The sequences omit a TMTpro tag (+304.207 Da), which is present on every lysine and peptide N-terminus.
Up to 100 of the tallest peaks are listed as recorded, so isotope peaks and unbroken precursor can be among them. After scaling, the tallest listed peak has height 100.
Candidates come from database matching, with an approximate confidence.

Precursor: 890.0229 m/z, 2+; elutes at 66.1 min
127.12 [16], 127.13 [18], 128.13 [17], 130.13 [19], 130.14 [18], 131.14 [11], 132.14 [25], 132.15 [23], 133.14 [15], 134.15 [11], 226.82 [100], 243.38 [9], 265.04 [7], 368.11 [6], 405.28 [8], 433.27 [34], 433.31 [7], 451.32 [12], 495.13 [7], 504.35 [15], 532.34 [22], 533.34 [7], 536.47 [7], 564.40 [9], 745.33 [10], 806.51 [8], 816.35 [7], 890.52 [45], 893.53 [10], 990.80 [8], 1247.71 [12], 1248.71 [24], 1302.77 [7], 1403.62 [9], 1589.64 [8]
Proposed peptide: QVPAWSQNLK
ID confidence: 99%
Modified residues: only the fixed ones | Chemical formula: C69[13C]14H133N17[15N]4O21 | Calculated mass: 1778.0336 Da | Intensity explained: 56% | Backbone bonds with an ion: 6 of 9 | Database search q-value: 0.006 | Protein match: Glutamyl-tRNA(Gln) amidotransferase subunit A (gatA, Q6MRL7) | Protein positions: 243-252 | Taxon: Bdellovibrio bacteriovorus
Assignments:
127.12,reporter
127.13,reporter
128.13,reporter
130.13,reporter
130.14,reporter
131.14,reporter
132.14,reporter
132.15,reporter
133.14,reporter
134.15,reporter
405.28,a_1
433.27,b_1
433.31,y_1-H2O
451.32,y_1
504.35,a_2
532.34,b_2
533.34,b_2+i
564.40,y_2
806.51,y_4
893.53,y_5
1247.71,y_8

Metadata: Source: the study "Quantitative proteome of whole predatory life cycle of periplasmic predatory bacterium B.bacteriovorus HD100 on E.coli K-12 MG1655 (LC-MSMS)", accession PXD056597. Organism of origin: Bdellovibrio bacteriovorus HD100. Cell pellets boiled in SDS/DTT, SP3 cleanup, trypsin digestion, TMTpro 18-plex labelling with pooled reference, high-pH reversed-phase prefractionation into 9 pools, nano-LC C18 DDA on Orbitrap with HCD. Sample conditions: strain: HD100 and K-12 MG1655; material: cell pellet; genotype: wild type; medium: Ca/HEPES buffer. Cleavage enzyme: trypsin. Data were collected on Orbitrap Fusion Lumos.